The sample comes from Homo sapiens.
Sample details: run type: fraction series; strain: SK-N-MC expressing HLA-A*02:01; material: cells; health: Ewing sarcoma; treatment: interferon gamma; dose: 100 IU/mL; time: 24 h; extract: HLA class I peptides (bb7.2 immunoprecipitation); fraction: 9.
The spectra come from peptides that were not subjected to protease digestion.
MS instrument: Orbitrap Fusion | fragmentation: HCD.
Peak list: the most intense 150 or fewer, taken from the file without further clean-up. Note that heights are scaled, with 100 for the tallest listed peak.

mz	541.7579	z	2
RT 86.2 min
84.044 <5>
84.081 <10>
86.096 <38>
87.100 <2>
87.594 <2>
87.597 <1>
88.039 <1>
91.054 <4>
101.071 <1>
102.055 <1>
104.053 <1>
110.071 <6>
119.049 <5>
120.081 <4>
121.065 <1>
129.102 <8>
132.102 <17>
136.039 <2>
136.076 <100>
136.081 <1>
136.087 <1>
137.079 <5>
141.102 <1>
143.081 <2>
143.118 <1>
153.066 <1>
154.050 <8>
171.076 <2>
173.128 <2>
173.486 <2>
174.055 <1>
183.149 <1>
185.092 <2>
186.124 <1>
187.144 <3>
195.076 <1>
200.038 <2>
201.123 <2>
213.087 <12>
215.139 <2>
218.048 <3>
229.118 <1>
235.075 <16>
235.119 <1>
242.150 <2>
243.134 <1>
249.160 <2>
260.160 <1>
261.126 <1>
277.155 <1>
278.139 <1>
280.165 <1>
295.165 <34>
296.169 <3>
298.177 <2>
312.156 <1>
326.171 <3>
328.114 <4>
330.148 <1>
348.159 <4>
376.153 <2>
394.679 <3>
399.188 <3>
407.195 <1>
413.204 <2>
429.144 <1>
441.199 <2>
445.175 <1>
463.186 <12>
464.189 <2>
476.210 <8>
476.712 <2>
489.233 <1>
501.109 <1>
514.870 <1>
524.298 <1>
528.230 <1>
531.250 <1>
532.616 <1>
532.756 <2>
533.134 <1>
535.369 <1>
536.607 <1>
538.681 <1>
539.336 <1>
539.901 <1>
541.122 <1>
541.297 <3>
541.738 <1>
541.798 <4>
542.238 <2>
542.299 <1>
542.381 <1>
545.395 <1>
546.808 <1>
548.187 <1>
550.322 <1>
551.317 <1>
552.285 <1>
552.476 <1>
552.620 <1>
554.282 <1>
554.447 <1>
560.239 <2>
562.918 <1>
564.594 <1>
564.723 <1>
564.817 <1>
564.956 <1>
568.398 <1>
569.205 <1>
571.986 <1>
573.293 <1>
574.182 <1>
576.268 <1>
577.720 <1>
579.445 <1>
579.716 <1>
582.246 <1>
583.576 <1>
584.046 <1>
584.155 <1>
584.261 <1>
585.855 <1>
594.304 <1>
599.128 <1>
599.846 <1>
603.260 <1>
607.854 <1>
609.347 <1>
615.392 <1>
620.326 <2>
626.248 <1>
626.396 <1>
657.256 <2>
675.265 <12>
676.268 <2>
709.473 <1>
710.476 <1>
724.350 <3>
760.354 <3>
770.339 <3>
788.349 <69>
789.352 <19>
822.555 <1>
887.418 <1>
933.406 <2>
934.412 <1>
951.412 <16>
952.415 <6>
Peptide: SM(ox)IDPDIYL [0.99]
Monoisotopic mass: 1081.5002 Da
Precursor mass error: +1.0 ppm
Cleavages seen: 7 of 8
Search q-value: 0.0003
From protein: E3 ubiquitin-protein ligase UBR3 (UBR3, Q6ZT12)
Protein's organism: Homo sapiens
Measured neutral mass: 1081.501 Da
Peak labels: [(86.096, "imm L/I"), (87.100, "imm L/I+i"), (88.039, "imm D"), (104.053, "imm M"), (132.102, "y1"), (136.076, "imm Y"), (137.079, "imm Y+i"), (171.076, "b2-CH4SO"), (185.092, "int DP-CO"), (201.123, "int ID-CO"), (213.087, "int DP"), (229.118, "int ID"), (235.075, "b2"), (261.126, "int M(ox)I"), (277.155, "y2-H2O"), (295.165, "y2"), (296.169, "y2+i"), (326.171, "int IDP"), (328.114, "int DPD"), (330.148, "b3-H2O"), (348.159, "b3"), (376.153, "int M(ox)ID"), (399.188, "b4-CH4SO"), (441.199, "int IDPD"), (445.175, "b4-H2O"), (463.186, "b4"), (464.189, "b4+i"), (489.233, "int PDIY"), (532.756, "parent-H2O²⁺"), (560.239, "b5"), (620.326, "y5"), (657.256, "b6-H2O"), (675.265, "b6"), (676.268, "b6+i"), (724.350, "b7-CH4SO"), (760.354, "a7"), (770.339, "b7-H2O"), (788.349, "b7"), (789.352, "b7+i"), (887.418, "b8-CH4SO"), (933.406, "b8-H2O"), (934.412, "b8-H2O+i"), (951.412, "b8"), (952.415, "b8+i")]